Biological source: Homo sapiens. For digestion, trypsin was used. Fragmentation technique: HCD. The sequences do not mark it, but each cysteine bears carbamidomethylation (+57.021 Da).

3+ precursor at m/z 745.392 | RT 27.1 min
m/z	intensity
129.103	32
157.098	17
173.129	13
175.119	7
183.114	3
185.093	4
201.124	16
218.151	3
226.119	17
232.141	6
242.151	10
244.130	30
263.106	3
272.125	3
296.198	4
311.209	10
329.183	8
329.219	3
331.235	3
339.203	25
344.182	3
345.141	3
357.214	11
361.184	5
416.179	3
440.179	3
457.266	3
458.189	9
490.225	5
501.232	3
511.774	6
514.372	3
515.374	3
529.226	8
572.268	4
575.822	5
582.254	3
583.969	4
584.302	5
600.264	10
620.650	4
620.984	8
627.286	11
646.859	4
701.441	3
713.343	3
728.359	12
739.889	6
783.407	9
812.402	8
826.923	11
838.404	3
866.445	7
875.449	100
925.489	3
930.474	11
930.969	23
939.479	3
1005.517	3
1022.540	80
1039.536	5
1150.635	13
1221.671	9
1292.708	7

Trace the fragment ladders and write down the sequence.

Precursor at m/z 745.392 and 3+, hence neutral mass 2233.154 Da.

y ions, from the C-terminus, starting at water plus a proton (19.018):
y1 175.119: +156.101 = R
y2 232.141: +57.022 = G
y3 361.184: +129.043 = E
y4 490.225: +129.041 = E
y5 627.286: +137.061 = H
y7 812.402: +185.116 = a mass that would fit G + K
y8 925.489: +113.087 = L/I
y9 1022.540: +97.051 = P
y10 1150.635: +128.095 = K
y11 1221.671: +71.036 = A
y12 1292.708: +71.037 = A
From the last y ion to the intact peptide (MH+): 941.45 = an unresolved gap

b series read N-terminus first; origin at a proton (1.007):
b ion 157.098: +156.091 = a mass that would fit R, or G + V
b ion 244.130: +87.032 = S
b ion 357.214: +113.084 = L/I

The complement of y 1292.708 lies 585.25 from b 357.214: an unresolved gap

Combined: [156.091 Da]SL[585.25 Da]AAKPL[185.116 Da]HEEGR. These steps give only the mass of each gap. Read L as L or I.

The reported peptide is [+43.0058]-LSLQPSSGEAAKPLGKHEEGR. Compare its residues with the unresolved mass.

- [+43.0058]-L: calculated 156.090, observed 156.091
- QPSSGE: calculated 585.239, observed 585.25
- GK: calculated 185.116, observed 185.116
Calculated mass 2233.145 Da; observed 2233.154 Da.

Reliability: 0.99
Interpreted peaks: y1 (175.119), y2 (232.141), y3 (361.184), y4 (490.225), y5 (627.286), y7 (812.402), y8 (925.489), y9 (1022.540), y9²⁺ (511.774), y10 (1150.635), y10²⁺ (575.822), y11 (1221.671), y12 (1292.708), y12²⁺ (646.859), y14²⁺ (739.889), y15²⁺ (783.407), y16²⁺ (826.923), y17²⁺ (875.449), y18²⁺ (939.479), y20²⁺ (1039.536), b1 (157.098), b2 (244.130), b3 (357.214), y9-NH3 (1005.517), y17-H2O²⁺ (866.445), y18-H2O²⁺ (930.474), y18-NH3²⁺ (930.969), b2-H2O (226.119), b3-H2O (339.203), a1 (129.103), a3 (329.219), internal SL-CO (173.129), internal SL-H2O (183.114), internal PS (185.093), internal SL (201.124), internal LQ (242.151), internal PSS (272.125), internal SLQ (329.183), internal SGEA (345.141), internal PSSGE (458.189), internal PSSGEA (529.226)